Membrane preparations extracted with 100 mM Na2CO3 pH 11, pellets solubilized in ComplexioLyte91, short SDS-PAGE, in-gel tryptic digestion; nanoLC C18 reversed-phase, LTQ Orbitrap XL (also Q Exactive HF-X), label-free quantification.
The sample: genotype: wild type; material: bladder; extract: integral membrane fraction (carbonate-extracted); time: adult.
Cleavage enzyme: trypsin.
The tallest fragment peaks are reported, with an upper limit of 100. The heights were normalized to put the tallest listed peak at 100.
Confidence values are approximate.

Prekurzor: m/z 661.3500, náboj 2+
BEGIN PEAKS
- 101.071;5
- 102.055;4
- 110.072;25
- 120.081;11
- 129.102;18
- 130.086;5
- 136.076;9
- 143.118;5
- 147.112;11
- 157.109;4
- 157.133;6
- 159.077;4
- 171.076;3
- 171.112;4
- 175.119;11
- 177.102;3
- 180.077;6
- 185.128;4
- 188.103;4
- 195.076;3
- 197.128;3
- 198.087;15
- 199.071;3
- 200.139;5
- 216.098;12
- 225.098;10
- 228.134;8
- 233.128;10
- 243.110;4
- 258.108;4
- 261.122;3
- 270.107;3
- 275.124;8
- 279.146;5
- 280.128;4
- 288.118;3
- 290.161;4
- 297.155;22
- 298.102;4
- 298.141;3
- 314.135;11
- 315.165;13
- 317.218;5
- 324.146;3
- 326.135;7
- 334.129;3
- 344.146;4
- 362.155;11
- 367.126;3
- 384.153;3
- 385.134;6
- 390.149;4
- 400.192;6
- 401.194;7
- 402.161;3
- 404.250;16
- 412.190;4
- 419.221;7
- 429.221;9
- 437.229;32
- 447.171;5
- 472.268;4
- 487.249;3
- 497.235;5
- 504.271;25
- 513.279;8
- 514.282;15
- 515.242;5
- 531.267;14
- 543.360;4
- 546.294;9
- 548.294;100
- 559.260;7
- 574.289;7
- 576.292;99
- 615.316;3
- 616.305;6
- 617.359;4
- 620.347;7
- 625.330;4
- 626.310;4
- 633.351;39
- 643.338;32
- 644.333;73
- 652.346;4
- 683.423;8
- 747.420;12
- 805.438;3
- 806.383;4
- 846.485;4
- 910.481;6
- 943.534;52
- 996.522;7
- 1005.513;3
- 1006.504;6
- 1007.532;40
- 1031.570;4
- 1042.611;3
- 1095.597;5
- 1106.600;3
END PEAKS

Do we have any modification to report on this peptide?
Yes, it carries oxidation on M7.

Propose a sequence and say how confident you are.
QSVPYGM[Oxidation]AVVVR (probable)

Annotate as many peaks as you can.
175.119 is y1 | 543.360 is y5 | 747.420 is y7 | 910.481 is y8 | 1007.532 is y9 | 504.271 is y9^2+ | 1106.600 is y10 | 216.098 is b2 | 315.165 is b3 | 157.109 is y1-18 | 683.423 is y7-64 | 846.485 is y8-64 | 943.534 is y9-64 | 472.268 is y9-64^2+ | 198.087 is b2-18 | 199.071 is b2-17 | 297.155 is b3-18 | 298.141 is b3-17 | 101.071 is a1 | 188.103 is a2 | 652.346 is precursor-18^2+ | 136.076 is imm(Y)

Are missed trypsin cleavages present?
None.

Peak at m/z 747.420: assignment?
The m/z 747.420 peak is y7, meaning the last 7 residues (GMAVVVR), charge 1+.